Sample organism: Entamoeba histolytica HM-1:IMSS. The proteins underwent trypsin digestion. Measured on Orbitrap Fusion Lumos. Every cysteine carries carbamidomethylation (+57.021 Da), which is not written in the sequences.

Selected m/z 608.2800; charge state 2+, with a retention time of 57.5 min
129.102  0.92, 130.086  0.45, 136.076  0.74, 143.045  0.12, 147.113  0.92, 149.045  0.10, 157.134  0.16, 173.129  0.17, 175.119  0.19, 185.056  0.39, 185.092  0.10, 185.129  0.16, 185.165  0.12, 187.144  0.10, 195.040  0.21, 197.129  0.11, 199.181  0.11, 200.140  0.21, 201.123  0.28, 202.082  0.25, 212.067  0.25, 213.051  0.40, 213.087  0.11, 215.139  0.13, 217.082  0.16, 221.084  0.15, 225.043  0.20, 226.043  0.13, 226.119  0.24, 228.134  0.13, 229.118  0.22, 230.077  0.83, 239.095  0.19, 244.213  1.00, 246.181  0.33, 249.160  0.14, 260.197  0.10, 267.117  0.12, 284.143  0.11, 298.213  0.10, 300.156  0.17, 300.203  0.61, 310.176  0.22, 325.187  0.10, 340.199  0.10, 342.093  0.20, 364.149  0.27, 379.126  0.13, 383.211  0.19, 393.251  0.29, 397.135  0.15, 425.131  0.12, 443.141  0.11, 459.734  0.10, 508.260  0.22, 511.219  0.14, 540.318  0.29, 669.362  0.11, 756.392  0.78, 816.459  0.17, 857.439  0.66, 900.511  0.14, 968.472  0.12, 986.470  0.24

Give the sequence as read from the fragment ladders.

The precursor m/z of 608.2800 at charge 2+ translates to a neutral mass of 1214.545 Da.

Starting from water plus a proton (19.018), the y series reads from the C-terminus:
y1 147.113: +128.095 = K
y2 246.181: +99.068 = V
y3 393.251: +147.070 = F
y4 540.318: +147.067 = F
y5 669.362: +129.044 = E
y6 756.392: +87.030 = S
y7 857.439: +101.047 = T
Going from the last y ion to the whole peptide (MH+): 358.11 = an unassigned stretch

Putting the steps together: [gap 358.11]TSEFFVK. This is not a full sequence.

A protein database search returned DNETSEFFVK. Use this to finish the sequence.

358.11: DNE, 358.112 by calculation
Calculated mass 1214.546 Da; observed 1214.545 Da.

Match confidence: 0.99
Peak labels:
- 129.102: y1-H2O
- 130.086: y1-NH3
- 147.113: y1
- 202.082: a2
- 212.067: b2-H2O
- 213.051: b2-NH3
- 230.077: b2
- 246.181: y2
- 342.093: b3-NH3
- 364.149: internal-SEF
- 393.251: y3
- 443.141: b4-NH3
- 511.219: internal-SEFF
- 540.318: y4
- 669.362: y5
- 756.392: y6
- 857.439: y7
- 968.472: y8-H2O